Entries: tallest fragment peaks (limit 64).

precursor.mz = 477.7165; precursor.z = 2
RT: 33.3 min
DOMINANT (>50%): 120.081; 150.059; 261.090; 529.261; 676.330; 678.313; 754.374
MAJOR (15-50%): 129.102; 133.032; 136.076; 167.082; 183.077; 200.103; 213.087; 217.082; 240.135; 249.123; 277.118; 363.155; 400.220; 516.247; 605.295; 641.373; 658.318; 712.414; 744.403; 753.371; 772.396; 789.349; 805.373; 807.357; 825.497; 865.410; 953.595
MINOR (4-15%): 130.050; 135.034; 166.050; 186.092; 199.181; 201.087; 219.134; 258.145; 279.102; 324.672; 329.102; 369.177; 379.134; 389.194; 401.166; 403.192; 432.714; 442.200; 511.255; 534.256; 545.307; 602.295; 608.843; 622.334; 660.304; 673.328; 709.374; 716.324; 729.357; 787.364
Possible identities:
  FEKEAAEM - 99%
Modified residues: none
Monoisotopic mass: 953.4164 Da
Mass error: +2.1 ppm
Cleavages seen: 6 of 7
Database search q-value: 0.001
Neutral mass: 953.418 Da
Order not shown by the fragments: K3-E4
Assignments:
* 150.059 = y1 +M
* 279.102 = y2 +E
* 678.313 = y6
* 807.357 = y7 +E
* 277.118 = b2 +FE
* 534.256 = b4 +KE
* 605.295 = b5 +A
* 676.330 = b6 +A
* 805.373 = b7 +E
* 403.192 = b7++
* 261.090 = y2-H2O
* 660.304 = y6-H2O
* 789.349 = y7-H2O
* 516.247 = b4-H2O
* 658.318 = b6-H2O
* 787.364 = b7-H2O
* 249.123 = a2
* 183.077 = internal EA-H2O
* 201.087 = internal EA
* 240.135 = internal EK-H2O
* 258.145 = internal EK
* 400.220 = internal KEAA
* 401.166 = internal EAAE
* 120.081 = immonium F

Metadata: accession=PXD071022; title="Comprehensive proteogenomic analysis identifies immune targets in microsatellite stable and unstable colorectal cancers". The specimen is from Homo sapiens. Sample details: material: primary tumor tissue (large intestine); clinical group: colorectal adenocarcinoma; extract: HLA class I peptides (W6/32 immunoprecipitation). These peptides were analyzed without prior protease digestion. Data acquired on Orbitrap Ascend.